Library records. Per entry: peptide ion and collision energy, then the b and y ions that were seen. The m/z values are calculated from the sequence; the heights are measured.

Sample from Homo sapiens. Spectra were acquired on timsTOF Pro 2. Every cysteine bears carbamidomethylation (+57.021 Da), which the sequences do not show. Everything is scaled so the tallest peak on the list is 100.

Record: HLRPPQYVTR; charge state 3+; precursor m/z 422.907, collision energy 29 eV
365.2114	37	b6++
430.7349	50	y7++
508.7854	42	y8++
538.2984	10	y4+
565.3275	100	y9++
666.3569	10	y5+
729.4155	10	b6+
763.4097	29	y6+
860.4625	21	y7+

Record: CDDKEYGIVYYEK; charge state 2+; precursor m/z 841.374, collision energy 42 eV
391.0918	75	b3+
439.2187	62	y3+
519.1868	100	b4+
602.2820	84	y4+
648.2294	58	b5+
701.3505	57	y5+
811.2927	41	b6+
814.4345	72	y6+
871.4560	78	y7+
981.3983	27	b8+
1034.5193	40	y8+
1080.4667	52	b9+

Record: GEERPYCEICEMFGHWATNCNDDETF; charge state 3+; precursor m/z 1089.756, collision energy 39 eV
267.1339	33	y2+
396.1765	100	y3+
511.2058	47	b8++
626.2304	56	y5+
712.2845	52	b11++
732.3311	35	b6+
900.3040	20	y7+
948.3791	63	b15++
1021.4044	62	b8+
1076.9374	46	b17++
1115.3947	18	y9+
1184.4827	55	b19++
1501.0676	7	b24++
1566.5914	12	y13+

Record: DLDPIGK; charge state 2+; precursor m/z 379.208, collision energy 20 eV
204.1343	48	y2+
229.1183	40	b2+
317.2183	19	y3+
441.1980	100	b4+
529.2980	25	y5+
554.2820	35	b5+
611.3035	19	b6+

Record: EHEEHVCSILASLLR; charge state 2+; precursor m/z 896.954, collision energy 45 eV
267.1088	48	b2+
396.1514	100	b3+
401.2871	32	y3+
488.3191	41	y4+
525.1940	46	b4+
559.3562	35	y5+
662.2529	97	b5+
672.4403	49	y6+
761.3213	73	b6+
785.5244	63	y7+
872.5564	17	y8+
921.3519	51	b7+
1008.3840	49	b8+
1032.5870	56	y9+
1121.4680	43	b9+
1131.6554	43	y10+
1234.5521	33	b10+
1268.7144	47	y11+
1305.5892	24	b11+
1397.7570	39	y12+

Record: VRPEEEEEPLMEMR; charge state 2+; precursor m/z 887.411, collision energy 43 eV
482.2722	79	b4+
776.3793	54	y6+
905.4219	57	y7+
1034.4645	100	y8+
1163.5071	58	y9+
1292.5497	23	y10+
1518.6450	38	y12+